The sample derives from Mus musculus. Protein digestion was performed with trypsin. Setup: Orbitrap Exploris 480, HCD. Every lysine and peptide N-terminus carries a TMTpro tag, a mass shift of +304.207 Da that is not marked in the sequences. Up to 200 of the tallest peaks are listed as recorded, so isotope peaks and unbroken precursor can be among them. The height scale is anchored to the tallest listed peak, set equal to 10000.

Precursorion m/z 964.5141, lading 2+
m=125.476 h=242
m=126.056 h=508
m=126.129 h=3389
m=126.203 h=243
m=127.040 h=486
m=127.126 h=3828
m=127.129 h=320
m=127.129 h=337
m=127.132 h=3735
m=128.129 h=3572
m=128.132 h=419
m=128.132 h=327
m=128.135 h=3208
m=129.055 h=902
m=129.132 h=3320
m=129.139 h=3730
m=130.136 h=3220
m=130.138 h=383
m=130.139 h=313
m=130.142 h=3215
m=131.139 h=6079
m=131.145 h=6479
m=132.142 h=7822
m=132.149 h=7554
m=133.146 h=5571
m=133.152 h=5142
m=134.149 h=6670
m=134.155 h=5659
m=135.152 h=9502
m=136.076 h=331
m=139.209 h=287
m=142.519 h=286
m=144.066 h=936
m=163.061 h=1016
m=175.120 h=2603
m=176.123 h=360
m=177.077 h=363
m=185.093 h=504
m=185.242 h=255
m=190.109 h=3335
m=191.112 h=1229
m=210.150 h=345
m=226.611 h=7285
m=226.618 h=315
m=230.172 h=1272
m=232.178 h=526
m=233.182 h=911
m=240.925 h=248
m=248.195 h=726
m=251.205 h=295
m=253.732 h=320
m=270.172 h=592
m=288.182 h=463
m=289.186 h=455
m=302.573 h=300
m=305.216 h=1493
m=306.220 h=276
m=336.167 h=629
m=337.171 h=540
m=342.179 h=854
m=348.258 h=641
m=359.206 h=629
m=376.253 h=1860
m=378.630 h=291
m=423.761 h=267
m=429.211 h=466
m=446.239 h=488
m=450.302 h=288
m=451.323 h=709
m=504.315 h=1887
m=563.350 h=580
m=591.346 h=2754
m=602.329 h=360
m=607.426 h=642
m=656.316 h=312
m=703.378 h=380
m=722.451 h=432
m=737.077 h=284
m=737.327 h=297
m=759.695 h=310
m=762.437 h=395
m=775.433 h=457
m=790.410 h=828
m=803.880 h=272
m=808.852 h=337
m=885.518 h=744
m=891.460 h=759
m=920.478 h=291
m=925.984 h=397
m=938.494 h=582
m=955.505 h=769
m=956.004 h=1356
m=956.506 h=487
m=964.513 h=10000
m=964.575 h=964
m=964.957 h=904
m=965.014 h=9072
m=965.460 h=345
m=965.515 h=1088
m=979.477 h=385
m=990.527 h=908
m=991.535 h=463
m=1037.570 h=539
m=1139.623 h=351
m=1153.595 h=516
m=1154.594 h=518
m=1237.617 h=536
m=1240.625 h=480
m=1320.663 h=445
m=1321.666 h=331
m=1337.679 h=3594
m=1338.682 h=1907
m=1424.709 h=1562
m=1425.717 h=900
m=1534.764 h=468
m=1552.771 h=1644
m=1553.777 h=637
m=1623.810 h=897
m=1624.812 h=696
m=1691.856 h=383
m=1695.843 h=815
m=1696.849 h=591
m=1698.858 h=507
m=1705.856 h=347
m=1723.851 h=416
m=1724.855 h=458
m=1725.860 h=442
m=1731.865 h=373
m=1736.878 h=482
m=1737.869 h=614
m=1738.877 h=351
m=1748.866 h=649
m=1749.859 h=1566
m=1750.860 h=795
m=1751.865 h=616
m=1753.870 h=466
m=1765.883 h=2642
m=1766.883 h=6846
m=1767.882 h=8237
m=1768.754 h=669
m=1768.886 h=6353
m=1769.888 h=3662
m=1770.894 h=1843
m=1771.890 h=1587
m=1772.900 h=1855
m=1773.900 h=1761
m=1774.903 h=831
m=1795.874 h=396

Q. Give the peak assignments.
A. 175.120 (y1 +R), 359.206 (y3 +PS), 446.239 (y4 +S), 602.329 (y6 +GV), 703.378 (y7 +T), 790.410 (y8 +S), 891.460 (y9 +T), 990.527 (y10 +V), 1153.595 (y11 +Y), 1240.625 (y12 +S), 1337.679 (y13 +P), 1424.709 (y14 +S), 1552.771 (y15 +Q), 376.253 (b1 +A), 504.315 (b2 +Q), 591.346 (b3 +S), 775.433 (b5 +PS), 938.494 (b6 +Y), 1037.570 (b7 +V), 342.179 (y3-NH3), 429.211 (y4-NH3), 1320.663 (y13-NH3), 1534.764 (y15-H2O), 920.478 (b6-H2O), 1736.878 (b15-NH3), 348.258 (a1), 563.350 (a3), 955.505 (parent-H2O++), 956.004 (parent-NH3++), 964.513 (parent++), 136.076 (immonium Y), 305.216 (tag ion), 126.129 (reporter), 127.126 (reporter), 127.129 (reporter), 127.129 (reporter), 127.132 (reporter), 128.129 (reporter), 128.132 (reporter), 128.132 (reporter), 128.135 (reporter), 129.132 (reporter), 129.139 (reporter), 130.136 (reporter), 130.138 (reporter), 130.139 (reporter), 130.142 (reporter), 131.139 (reporter), 131.145 (reporter), 132.142 (reporter), 132.149 (reporter), 133.146 (reporter), 133.152 (reporter), 134.149 (reporter), 134.155 (reporter), 135.152 (reporter), 176.123 (y1 M+1), 306.220 (tag ion M+1), 956.506 (parent-NH3++ M+1), 965.014 (parent++ M+1), 965.515 (parent++ M+2), 991.535 (y10 M+1), 1154.594 (y11 M+1), 1321.666 (y13-NH3 M+1), 1338.682 (y13 M+1), 1425.717 (y14 M+1), 1553.777 (y15 M+1), 1737.869 (b15-NH3 M+1), 1738.877 (b15-NH3 M+2)

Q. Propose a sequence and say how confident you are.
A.
* AQSPSYVTSTGVSPSR	almost certain